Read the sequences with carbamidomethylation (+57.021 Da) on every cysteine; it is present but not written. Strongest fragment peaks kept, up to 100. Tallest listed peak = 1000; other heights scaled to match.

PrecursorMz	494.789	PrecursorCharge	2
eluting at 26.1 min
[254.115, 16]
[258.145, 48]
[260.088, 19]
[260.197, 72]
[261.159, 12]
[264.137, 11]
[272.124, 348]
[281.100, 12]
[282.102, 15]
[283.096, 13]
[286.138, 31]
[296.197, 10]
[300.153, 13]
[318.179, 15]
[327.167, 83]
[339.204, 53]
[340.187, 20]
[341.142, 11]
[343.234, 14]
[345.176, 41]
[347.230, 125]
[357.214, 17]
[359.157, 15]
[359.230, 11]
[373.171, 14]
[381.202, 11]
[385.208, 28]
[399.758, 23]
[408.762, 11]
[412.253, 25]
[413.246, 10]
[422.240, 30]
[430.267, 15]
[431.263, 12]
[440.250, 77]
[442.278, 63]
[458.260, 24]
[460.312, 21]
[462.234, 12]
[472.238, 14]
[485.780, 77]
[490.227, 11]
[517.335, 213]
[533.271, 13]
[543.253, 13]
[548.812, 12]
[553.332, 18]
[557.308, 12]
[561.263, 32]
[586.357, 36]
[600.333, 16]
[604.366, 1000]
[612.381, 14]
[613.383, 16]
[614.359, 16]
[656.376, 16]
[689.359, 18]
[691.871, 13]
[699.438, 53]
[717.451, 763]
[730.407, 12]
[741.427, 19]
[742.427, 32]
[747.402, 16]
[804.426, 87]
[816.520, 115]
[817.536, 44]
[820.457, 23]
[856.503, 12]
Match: GDVLSGLSIK (prob. 0.99)
Matched intensity: 73% | Bonds covered: 7 of 9 | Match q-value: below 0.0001 | Protein's organism: Myxococcus xanthus | Observed mass: 987.563 Da
Annotated peaks:
b3-H2O 254.115
LSG internal 258.145
y2 260.197
b3 272.124
SGLS internal 345.176
y3 347.230
a4 357.214
y7++ 359.230
b4 385.208
y8-H2O++ 399.758
y8++ 408.762
y4 460.312
b5 472.238
prec-H2O++ 485.780
y5 517.335
y6-H2O 586.357
y6 604.366
y7-H2O 699.438
y7 717.451
y8 816.520

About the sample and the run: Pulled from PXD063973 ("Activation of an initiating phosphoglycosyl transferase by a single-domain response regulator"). This one is from Myxococcus xanthus DK 1622. Cells grown exponentially in 1% CTT broth; whole-cell SLS lysis, trypsin digest and DIA, or biotin labelling, streptavidin pull-down and on-bead digest with DDA; nanoLC C18, Orbitrap Exploris 480, HCD. Sample details: strain: DK1622 background; material: cells. The protease used was trypsin. The spectra come from Orbitrap Exploris 480, and fragmentation was by HCD.